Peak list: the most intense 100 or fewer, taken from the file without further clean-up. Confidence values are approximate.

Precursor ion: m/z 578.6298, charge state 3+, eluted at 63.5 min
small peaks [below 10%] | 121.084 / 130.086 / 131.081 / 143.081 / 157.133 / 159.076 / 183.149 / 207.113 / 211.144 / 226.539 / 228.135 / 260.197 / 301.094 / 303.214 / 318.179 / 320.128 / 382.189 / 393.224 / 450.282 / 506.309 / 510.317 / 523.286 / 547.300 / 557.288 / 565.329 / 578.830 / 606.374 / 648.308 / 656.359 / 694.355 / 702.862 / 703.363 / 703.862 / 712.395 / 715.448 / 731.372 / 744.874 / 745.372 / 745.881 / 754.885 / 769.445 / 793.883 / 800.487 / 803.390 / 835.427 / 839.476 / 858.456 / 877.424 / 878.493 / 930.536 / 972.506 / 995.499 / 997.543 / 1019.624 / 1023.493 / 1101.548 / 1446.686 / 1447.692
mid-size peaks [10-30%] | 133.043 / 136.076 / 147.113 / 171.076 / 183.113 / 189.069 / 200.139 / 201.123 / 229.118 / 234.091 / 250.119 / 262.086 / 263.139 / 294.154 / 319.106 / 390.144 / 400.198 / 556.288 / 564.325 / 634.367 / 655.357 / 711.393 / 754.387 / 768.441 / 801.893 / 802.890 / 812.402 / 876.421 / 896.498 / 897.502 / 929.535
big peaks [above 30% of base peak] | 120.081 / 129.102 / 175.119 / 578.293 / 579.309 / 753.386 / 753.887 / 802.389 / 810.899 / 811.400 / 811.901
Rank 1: IDTFRENFFNFKR, probability 99%
Mods: none | Elemental formula: C81H116N22O21 | Calculated mass: 1732.8685 Da | Error: -0.6 ppm | Intensity explained: 54% | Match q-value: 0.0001 | Taxon: Fervidobacterium pennivorans | Order not fixed by the main ion series: F4-R5
Peak labels: Imm-F = 120.081, Imm-F 13C = 121.084, y1 = 175.119, a2 = 201.123, b2 = 229.118, y2 = 303.214, y3 = 450.282, y4-NH3 = 547.300, y4 = 564.325, y4 13C = 565.329, y10²⁺ = 702.862, y10²⁺ 13C = 703.363, y10²⁺ 13C2 = 703.862, y5 = 711.393, y5 13C = 712.395, y11-NH3²⁺ = 744.874, y11-NH3²⁺ 13C = 745.372, y11²⁺ = 753.386, y11²⁺ 13C = 753.887, y11²⁺ 13C2 = 754.387, y11²⁺ 13C3 = 754.885, y12-H2O²⁺ = 801.893, y12-NH3²⁺ = 802.389, y12-NH3²⁺ 13C = 802.890, y12-NH3²⁺ 13C2 = 803.390, y12²⁺ = 810.899, y12²⁺ 13C = 811.400, y12²⁺ 13C2 = 811.901, y12²⁺ 13C3 = 812.402, y6 = 858.456, b7 = 876.421, b7 13C = 877.424, y7 = 972.506, a8 = 995.499, b8 = 1023.493, y8 = 1101.548

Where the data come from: The analysed material came from Fervidobacterium pennivorans DSM 9078. Experimental condition: strain: DSM 9078; genome: CP003260. Peptides were produced with trypsin as the protease. The instrument in this experiment was Orbitrap Exploris 480.